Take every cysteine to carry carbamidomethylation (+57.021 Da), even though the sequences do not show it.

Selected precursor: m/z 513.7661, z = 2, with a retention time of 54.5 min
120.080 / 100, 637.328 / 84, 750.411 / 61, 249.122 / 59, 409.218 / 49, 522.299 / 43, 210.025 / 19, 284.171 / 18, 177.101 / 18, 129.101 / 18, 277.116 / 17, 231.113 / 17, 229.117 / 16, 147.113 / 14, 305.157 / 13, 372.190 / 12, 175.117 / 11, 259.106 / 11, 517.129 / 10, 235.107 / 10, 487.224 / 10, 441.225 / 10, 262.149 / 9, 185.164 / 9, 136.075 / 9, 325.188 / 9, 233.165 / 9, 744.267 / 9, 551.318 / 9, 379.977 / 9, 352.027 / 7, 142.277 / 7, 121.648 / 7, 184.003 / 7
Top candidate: EFLDIFSR (99%)
Modifications: none | Elemental formula: C48H71N11O14 | Calculated mass: 1025.5182 Da | Precursor error: -0.5 ppm | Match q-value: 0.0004 | From protein: Cyclin-T1.2 (cit-1.2, P34424) | Protein positions: 261-268 | Species: Caenorhabditis elegans | Precursor neutral mass: 1025.518 Da | Order not shown by the fragments: E1-F2
Assigned peaks: 120.080: imm(F); 175.117: y1; 229.117: internal LD; 235.107: internal FS; 249.122: a2; 259.106: b2-18; 262.149: y2; 277.116: b2; 372.190: b3-18; 409.218: y3; 487.224: b4-18; 522.299: y4; 637.328: y5; 750.411: y6

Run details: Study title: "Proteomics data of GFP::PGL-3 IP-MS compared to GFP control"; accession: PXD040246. The sample derives from Caenorhabditis elegans. Digest: trypsin. Peptides were fragmented with HCD and the spectra were recorded on Orbitrap Exploris 480.